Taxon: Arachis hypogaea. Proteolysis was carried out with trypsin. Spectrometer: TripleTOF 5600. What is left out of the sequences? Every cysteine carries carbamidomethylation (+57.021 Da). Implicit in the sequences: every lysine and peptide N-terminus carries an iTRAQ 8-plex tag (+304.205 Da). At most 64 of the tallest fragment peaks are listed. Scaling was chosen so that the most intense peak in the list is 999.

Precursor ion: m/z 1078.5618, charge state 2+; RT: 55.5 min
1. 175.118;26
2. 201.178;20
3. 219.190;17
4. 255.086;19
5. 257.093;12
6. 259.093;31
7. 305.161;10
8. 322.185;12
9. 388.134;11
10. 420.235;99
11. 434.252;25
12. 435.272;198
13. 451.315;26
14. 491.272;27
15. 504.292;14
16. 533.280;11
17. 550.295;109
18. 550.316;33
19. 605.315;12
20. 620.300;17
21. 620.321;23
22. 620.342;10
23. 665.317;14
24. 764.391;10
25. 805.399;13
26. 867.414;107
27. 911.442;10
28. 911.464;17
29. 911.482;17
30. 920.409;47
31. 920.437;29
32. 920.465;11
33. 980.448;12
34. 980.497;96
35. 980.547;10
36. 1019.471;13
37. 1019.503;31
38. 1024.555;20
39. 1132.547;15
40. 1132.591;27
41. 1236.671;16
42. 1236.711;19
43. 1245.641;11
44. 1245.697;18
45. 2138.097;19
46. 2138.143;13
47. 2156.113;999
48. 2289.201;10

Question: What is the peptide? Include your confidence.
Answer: DAEGQDVLLFVDN[+0.9840]IFR - 0.99

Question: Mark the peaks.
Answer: y1 (175.118); y2-NH3 (305.161); y2 (322.185); b1 (420.235); y3 (435.272); b2 (491.272); y4-NH3 (533.280); y4 (550.295); b3 (620.321); y5 (665.317); y6 (764.391); b5 (805.399); y7 (911.464); b6 (920.437); b7 (1019.503); y8 (1024.555); b8 (1132.591); y10 (1236.711); b9 (1245.641); p (2156.113)

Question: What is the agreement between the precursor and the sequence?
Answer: By calculation the m/z is 1078.5625, which means an error of -0.6 ppm.

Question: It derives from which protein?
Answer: ATP synthase subunit beta (Ahy_B09g099922, A0A444XW75), residues 336 to 351; number of other genes with the same peptide: 1.